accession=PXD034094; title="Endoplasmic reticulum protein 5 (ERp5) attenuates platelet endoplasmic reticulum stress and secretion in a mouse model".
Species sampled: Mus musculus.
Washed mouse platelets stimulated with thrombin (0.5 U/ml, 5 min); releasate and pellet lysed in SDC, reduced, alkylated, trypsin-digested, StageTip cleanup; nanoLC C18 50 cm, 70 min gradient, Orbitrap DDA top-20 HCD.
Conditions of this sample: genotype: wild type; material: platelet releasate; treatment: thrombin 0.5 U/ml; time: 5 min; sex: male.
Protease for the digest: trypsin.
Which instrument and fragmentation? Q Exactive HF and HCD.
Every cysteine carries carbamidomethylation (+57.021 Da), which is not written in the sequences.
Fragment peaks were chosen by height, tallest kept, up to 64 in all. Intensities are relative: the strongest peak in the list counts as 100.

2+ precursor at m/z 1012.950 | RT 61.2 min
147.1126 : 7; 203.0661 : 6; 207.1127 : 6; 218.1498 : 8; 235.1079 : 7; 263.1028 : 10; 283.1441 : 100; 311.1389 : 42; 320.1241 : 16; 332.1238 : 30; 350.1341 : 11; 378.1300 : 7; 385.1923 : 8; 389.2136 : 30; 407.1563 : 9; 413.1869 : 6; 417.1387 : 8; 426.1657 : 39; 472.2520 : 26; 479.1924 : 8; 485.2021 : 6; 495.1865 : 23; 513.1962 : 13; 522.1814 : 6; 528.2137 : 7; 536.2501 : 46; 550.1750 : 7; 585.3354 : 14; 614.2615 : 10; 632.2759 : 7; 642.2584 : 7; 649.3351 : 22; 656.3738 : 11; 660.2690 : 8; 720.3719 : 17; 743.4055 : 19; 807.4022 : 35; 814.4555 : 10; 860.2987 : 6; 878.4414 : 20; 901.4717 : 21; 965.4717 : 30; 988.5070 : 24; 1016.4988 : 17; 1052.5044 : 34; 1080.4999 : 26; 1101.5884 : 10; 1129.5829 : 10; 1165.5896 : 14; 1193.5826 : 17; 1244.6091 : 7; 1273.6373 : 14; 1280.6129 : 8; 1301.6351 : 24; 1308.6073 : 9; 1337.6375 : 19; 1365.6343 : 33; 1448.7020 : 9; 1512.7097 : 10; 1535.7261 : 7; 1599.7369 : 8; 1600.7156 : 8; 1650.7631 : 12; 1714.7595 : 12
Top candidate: YFDSFGDLS(+27.99)SASAIM(+15.99)GNAK - 0.75
Precursor neutral mass: 2023.885 Da
Peak assignments:
147.1126 : 7 <y(1)>; 203.0661 : 6 <int DS>; 207.1127 : 6 <int SF-28>; 218.1498 : 8 <y(2)>; 235.1079 : 7 <int SF>; 263.1028 : 10 <int FD>; 283.1441 : 100 <a(2)>; 311.1389 : 42 <b(2)>; 320.1241 : 16 <int FGD>; 332.1238 : 30 <int FDS-18>; 350.1341 : 11 <int FDS>; 378.1300 : 7 <?>; 385.1923 : 8 <?>; 389.2136 : 30 <y(4)>; 407.1563 : 9 <int DSFG>; 413.1869 : 6 <?>; 417.1387 : 8 <?>; 426.1657 : 39 <b(3)>; 472.2520 : 26 <y(5)-64>; 479.1924 : 8 <?>; 485.2021 : 6 <a(4)>; 495.1865 : 23 <b(4)-18>; 513.1962 : 13 <b(4)>; 522.1814 : 6 <?>; 528.2137 : 7 <?>; 536.2501 : 46 <y(5)>; 550.1750 : 7 <?>; 585.3354 : 14 <y(6)-64>; 614.2615 : 10 <?>; 632.2759 : 7 <a(5)>; 642.2584 : 7 <b(5)-18>; 649.3351 : 22 <y(6)>; 656.3738 : 11 <y(7)-64>; 660.2690 : 8 <b(5)>; 720.3719 : 17 <y(7)>; 743.4055 : 19 <y(8)-64>; 807.4022 : 35 <y(8)>; 814.4555 : 10 <?>; 860.2987 : 6 <?>; 878.4414 : 20 <y(9)>; 901.4717 : 21 <y(10)-64>; 965.4717 : 30 <y(10)>; 988.5070 : 24 <?>; 1016.4988 : 17 <y(11)-64>; 1052.5044 : 34 <?>; 1080.4999 : 26 <y(11)>; 1101.5884 : 10 <?>; 1129.5829 : 10 <y(12)-64>; 1165.5896 : 14 <?>; 1193.5826 : 17 <y(12)>; 1244.6091 : 7 <y(13)-64>; 1273.6373 : 14 <?>; 1280.6129 : 8 <?>; 1301.6351 : 24 <y(14)-64>; 1308.6073 : 9 <y(13)>; 1337.6375 : 19 <?>; 1365.6343 : 33 <y(14)>; 1448.7020 : 9 <y(15)-64>; 1512.7097 : 10 <y(15)>; 1535.7261 : 7 <y(16)-64>; 1599.7369 : 8 <y(16)>; 1600.7156 : 8 <?>; 1650.7631 : 12 <y(17)-64>; 1714.7595 : 12 <y(17)>